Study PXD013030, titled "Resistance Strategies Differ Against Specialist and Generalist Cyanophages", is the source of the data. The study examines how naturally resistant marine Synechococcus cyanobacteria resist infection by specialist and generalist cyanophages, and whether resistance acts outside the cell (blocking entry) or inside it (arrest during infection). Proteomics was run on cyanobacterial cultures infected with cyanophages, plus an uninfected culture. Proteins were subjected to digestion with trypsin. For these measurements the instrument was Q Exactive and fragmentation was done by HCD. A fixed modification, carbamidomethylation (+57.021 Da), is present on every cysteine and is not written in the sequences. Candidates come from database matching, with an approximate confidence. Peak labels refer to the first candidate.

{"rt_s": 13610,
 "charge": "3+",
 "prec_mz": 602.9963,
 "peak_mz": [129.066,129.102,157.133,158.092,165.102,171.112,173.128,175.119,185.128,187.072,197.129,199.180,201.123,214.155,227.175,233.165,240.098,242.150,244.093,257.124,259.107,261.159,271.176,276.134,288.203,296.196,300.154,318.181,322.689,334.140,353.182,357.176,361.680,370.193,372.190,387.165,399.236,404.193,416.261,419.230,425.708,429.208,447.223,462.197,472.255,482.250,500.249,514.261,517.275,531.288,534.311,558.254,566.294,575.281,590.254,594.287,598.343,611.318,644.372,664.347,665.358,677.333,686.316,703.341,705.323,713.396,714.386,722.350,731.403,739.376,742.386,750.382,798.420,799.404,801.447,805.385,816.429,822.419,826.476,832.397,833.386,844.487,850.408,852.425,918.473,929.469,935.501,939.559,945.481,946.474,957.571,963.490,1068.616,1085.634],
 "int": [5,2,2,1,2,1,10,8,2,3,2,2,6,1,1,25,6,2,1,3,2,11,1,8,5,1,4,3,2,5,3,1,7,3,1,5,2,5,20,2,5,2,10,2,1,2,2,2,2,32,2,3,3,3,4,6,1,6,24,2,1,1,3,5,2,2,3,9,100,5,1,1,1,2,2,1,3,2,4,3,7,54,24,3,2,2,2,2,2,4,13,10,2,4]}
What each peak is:
- y1, 175.119
- y2, 288.203
- y3, 416.261
- y4, 531.288
- y5, 644.372
- y5++, 322.689
- y6, 731.403
- y7, 844.487
- y8, 957.571
- y9, 1085.634
- b2, 261.159
- b3, 318.181
- b4, 447.223
- b5, 594.287
- b6, 722.350
- b7, 850.408
- b8, 963.490
- y1-NH3, 158.092
- y2-NH3, 271.176
- y3-NH3, 399.236
- y4-NH3, 514.261
- y6-H2O, 713.396
- y7-H2O, 826.476
- y8-H2O, 939.559
- y9-H2O++, 534.311
- y10-H2O++, 598.343
- b4-H2O, 429.208
- b6-NH3, 705.323
- b7-H2O, 832.397
- b7-NH3, 833.386
- b8-H2O, 945.481
- b8-NH3, 946.474
- a2, 233.165
- a4, 419.230
- a5, 566.294
- a8, 935.501
- internal LG, 171.112
- internal LS-CO, 173.128
- internal GE, 187.072
- internal LL-CO, 199.180
- internal LS, 201.123
- internal QL-CO, 214.155
- internal LL, 227.175
- internal QL, 242.150
- internal DQ, 244.093
- internal QQ, 257.124
- internal FQ, 276.134
- internal LGE, 300.154
- internal GEF, 334.140
- internal LDQ, 357.176
- internal FQQ, 404.193
- internal GEFQ, 462.197
- internal FQQL, 517.275
Top hit: FLGEFQQLLSLDQLR
Reliability: 0.99
Modifications: none; Error: -0.3 ppm; Share of listed intensity explained: 81%; Bonds covered: 13 of 14